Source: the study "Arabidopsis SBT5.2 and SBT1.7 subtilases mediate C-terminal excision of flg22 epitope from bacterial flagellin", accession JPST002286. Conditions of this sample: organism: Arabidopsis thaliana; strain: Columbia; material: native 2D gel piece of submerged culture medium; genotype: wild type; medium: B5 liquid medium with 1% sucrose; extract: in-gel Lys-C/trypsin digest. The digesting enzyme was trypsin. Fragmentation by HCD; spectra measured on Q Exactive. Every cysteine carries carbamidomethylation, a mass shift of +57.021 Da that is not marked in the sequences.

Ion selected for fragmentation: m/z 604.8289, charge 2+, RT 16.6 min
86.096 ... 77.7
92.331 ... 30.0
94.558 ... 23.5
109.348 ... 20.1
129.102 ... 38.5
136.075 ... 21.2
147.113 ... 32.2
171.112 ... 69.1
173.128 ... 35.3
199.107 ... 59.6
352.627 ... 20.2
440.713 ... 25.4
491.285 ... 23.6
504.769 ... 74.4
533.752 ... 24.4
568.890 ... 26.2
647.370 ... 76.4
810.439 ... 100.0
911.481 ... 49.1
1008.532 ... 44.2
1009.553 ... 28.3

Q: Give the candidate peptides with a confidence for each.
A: ISPTYGVVSGTK, probability 0.99

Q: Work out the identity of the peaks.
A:
86.096 → Imm-L/I
129.102 → y1-H2O
136.075 → Imm-Y
147.113 → y1
171.112 → int PT-CO
173.128 → a2
199.107 → int PT
491.285 → y5
504.769 → y10 2+
647.370 → y7
810.439 → y8
911.481 → y9
1008.532 → y10

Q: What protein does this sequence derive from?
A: Jacalin-related lectin 9 (JAL9, F4IB95, Arabidopsis thaliana), residues 272 to 283; the same sequence is also encoded elsewhere (other genes: 1).

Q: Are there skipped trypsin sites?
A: Missed cleavages: none.